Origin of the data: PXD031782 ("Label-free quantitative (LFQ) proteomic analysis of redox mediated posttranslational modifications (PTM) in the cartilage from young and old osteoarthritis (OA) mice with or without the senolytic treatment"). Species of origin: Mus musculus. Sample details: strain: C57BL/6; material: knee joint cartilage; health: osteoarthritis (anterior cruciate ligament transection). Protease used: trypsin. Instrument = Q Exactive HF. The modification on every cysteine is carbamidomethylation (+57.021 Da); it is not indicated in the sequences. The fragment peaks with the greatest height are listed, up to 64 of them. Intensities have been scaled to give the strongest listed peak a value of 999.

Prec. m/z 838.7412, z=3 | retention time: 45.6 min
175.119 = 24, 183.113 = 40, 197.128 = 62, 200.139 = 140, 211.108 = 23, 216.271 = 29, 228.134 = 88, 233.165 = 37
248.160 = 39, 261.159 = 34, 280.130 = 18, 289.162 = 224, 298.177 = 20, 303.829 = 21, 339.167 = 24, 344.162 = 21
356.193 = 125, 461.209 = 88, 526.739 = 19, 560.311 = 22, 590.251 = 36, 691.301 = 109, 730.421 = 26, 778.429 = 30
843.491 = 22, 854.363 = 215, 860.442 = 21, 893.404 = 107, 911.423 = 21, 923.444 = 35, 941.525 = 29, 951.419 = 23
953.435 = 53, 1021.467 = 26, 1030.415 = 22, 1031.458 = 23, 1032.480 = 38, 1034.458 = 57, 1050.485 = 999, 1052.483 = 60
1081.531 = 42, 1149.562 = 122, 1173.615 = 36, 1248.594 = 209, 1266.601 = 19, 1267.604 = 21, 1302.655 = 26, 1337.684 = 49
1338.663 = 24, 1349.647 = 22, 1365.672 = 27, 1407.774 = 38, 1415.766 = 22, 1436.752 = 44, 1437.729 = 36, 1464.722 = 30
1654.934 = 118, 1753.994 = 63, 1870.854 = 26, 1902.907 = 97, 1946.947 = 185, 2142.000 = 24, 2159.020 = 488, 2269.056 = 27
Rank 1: no reliable match